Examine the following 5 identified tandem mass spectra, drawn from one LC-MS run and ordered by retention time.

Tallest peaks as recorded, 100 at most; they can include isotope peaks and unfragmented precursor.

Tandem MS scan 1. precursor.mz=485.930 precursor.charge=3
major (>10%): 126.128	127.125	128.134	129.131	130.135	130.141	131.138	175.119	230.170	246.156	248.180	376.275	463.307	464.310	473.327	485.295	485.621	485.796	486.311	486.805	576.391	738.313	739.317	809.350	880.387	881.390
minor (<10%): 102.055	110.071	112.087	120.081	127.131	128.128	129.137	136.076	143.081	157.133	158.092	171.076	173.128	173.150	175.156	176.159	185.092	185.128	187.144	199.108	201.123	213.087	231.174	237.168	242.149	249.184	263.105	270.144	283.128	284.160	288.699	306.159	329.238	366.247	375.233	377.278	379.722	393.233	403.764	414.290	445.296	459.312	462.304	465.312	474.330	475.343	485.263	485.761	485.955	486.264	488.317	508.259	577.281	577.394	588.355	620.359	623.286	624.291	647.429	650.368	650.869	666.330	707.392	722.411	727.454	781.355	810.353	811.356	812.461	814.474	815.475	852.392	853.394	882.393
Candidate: [+229.1629]-YDDDAAISK[+229.1629]
Confidence in the match: near certain, 99%
Competing matches: none
Calculated monoisotopic mass: 1454.7659 Da; Intensity explained: 57%; Backbone bonds with an ion: 8 of 8; Organism: Oceanidesulfovibrio marinus
Marked peaks: tag reporter 126.128, tag reporter 127.125, tag reporter 127.131, tag reporter 128.128, tag reporter 128.134, tag reporter 129.131, tag reporter 129.137, tag reporter 130.135, tag reporter 130.141, tag reporter 131.138, Imm-Y 136.076, int(AA) 143.081, int(AI-CO) 157.133, int(IS-CO) 173.128, int(AI) 185.128, int(IS) 201.123, intact tag 230.170, intact tag 13C 231.174, y3²⁺ 288.699, y1 376.275, y1 13C 377.278, b1 393.233, y2-H2O 445.296, y2 463.307, y2 13C 464.310, y2 13C2 465.312, b2 508.259, y3 576.391, y3 13C 577.394, b3 623.286, b3 13C 624.291, y4 647.429, b4 738.313, b4 13C 739.317, a5 781.355, b5 809.350, b5 13C 810.353, b5 13C2 811.356, y6-H2O 815.475, a6 852.392, a6 13C 853.394, b6 880.387, b6 13C 881.390, b6 13C2 882.393

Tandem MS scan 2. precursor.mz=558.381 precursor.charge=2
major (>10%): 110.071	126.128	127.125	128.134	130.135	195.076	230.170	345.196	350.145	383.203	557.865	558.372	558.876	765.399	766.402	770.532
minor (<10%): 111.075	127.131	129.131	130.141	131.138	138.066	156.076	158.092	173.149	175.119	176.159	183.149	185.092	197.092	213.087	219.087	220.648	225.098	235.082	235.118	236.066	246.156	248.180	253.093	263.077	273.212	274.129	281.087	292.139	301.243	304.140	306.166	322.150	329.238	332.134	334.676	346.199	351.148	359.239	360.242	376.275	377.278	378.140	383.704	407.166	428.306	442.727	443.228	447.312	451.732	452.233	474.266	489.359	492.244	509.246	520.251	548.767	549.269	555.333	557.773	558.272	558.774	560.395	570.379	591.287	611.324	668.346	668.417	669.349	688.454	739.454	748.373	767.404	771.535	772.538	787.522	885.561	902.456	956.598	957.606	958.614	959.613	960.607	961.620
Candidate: [+229.1629]-VVGAALK[+229.1629]
Confidence in the match: very likely, 90%
Competing matches: none
Calculated monoisotopic mass: 1114.7480 Da; Intensity explained: 18%; Backbone bonds with an ion: 5 of 6
Marked peaks: tag reporter 126.128, tag reporter 127.125, tag reporter 127.131, tag reporter 128.134, tag reporter 129.131, tag reporter 130.135, tag reporter 130.141, tag reporter 131.138, intact tag 230.170, a1 301.243, b1 329.238, y1 376.275, y1 13C 377.278, b2 428.306, y2 489.359, y3 560.395, y5 688.454, y6 787.522

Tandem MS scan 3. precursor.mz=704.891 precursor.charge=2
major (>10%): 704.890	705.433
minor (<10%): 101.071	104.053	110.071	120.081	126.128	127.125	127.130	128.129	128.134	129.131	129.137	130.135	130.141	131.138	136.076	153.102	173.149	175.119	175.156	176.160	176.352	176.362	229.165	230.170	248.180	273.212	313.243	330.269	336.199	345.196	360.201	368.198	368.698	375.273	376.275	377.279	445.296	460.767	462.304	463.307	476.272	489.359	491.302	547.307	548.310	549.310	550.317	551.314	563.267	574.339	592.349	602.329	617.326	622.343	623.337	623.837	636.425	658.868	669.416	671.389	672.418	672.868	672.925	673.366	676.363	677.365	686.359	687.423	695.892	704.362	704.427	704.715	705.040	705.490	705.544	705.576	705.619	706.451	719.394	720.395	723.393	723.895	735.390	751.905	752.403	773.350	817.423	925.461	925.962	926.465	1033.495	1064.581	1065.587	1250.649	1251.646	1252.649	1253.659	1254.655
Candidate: [+229.1629]-DPSEDFIK[+229.1629]
Confidence in the match: near certain, 99%
Competing matches: none
Calculated monoisotopic mass: 1407.7651 Da; Intensity explained: 27%; Backbone bonds with an ion: 4 of 7; Organism: Oceanidesulfovibrio marinus
Marked peaks: Imm-F 120.081, tag reporter 126.128, tag reporter 127.125, tag reporter 127.130, tag reporter 128.129, tag reporter 128.134, tag reporter 129.131, tag reporter 129.137, tag reporter 130.135, tag reporter 130.141, tag reporter 131.138, intact tag 230.170, b1 345.196, y1 376.275, y1 13C 377.279, y2 489.359, y3 636.425, precursor²⁺ 704.890, b5 773.350, b7 1033.495, y7 1064.581, y7 13C 1065.587

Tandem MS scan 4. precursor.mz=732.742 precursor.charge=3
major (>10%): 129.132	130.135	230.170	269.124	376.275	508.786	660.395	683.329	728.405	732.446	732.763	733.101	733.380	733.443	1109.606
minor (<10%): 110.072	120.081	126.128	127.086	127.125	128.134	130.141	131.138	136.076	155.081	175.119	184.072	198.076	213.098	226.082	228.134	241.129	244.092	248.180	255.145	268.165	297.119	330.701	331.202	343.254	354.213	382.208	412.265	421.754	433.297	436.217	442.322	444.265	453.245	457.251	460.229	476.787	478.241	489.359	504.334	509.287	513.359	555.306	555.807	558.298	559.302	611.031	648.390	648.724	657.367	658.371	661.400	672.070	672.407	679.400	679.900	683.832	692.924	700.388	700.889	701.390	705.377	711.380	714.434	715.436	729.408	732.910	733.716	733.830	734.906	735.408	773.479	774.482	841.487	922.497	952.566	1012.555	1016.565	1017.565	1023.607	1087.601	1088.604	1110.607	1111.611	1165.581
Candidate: [+229.1629]-IVAM[+15.9949]LNEAPGNIAVTPQGR
Confidence in the match: near certain, 99%
Competing matches: none
Calculated monoisotopic mass: 2195.1935 Da; Intensity explained: 39%; Backbone bonds with an ion: 14 of 18
Marked peaks: tag reporter 126.128, tag reporter 127.125, tag reporter 128.134, tag reporter 129.132, tag reporter 130.135, tag reporter 130.141, tag reporter 131.138, y1 175.119, intact tag 230.170, int(PGN) 269.124, b1 343.254, int(PGNI) 382.208, b2 442.322, int(PGNIA) 453.245, y4 457.251, b3 513.359, y11²⁺ 555.306, y11²⁺ 13C 555.807, y5 558.298, y5 13C 559.302, y6 657.367, y6 13C 658.371, b4 660.395, b4 13C 661.400, y7-NH3 711.380, y7 728.405, y7 13C 729.408, b5 773.479, b5 13C 774.482, y8 841.487, b7-CH4SO 952.566, y10 1012.555, b7 1016.565, b7 13C 1017.565, b8-CH4SO 1023.607, b8 1087.601, b8 13C 1088.604, y11 1109.606, y11 13C 1110.607, y11 13C2 1111.611

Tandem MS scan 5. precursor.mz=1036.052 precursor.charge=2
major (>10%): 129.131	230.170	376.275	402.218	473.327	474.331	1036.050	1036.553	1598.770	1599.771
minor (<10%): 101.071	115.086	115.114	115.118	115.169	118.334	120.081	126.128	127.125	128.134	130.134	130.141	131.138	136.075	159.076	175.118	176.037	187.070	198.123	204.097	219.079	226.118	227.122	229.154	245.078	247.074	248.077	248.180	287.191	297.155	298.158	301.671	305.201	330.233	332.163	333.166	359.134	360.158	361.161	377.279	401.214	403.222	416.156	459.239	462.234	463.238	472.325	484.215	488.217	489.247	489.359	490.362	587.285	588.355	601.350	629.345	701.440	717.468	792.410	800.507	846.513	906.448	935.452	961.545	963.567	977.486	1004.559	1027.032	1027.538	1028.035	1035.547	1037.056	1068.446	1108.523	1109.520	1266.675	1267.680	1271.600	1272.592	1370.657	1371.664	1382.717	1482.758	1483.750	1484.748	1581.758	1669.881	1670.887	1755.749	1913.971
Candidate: [+229.1629]-GDGGLYNAMYVLDPK[+229.1629]
Confidence in the match: near certain, 99%
Competing matches: none
Calculated monoisotopic mass: 2070.0862 Da; Intensity explained: 80%; Backbone bonds with an ion: 13 of 14; Organism: Oceanidesulfovibrio marinus
Marked peaks: tag reporter 126.128, tag reporter 127.125, tag reporter 128.134, tag reporter 129.131, tag reporter 130.134, tag reporter 130.141, tag reporter 131.138, Imm-Y 136.075, intact tag 230.170, b1 287.191, y1 376.275, y1 13C 377.279, b2 402.218, b2 13C 403.222, b3 459.239, int(LYNA) 462.234, int(LYNA) 13C 463.238, y2 473.327, y2 13C 474.331, y3 588.355, a5 601.350, b5 629.345, y4 701.440, b6 792.410, y5 800.507, b7 906.448, y6 963.567, b8 977.486, precursor²⁺ 1036.050, precursor²⁺ 13C 1036.553, precursor²⁺ 13C2 1037.056, b9 1108.523, b9 13C 1109.520, b10 1271.600, b11 1370.657, b11 13C 1371.664, b12 1483.750, b12 13C 1484.748, b13-NH3 1581.758, b13 1598.770, b13 13C 1599.771, y13 1669.881, y13 13C 1670.887

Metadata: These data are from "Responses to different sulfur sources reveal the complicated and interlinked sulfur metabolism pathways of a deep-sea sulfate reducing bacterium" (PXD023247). Organism: Oceanidesulfovibrio marinus. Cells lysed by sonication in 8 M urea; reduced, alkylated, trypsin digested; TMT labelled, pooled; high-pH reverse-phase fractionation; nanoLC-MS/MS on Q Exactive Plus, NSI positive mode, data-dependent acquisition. Digestion: trypsin. Acquisition details: instrument Q Exactive Plus, fragmentation HCD.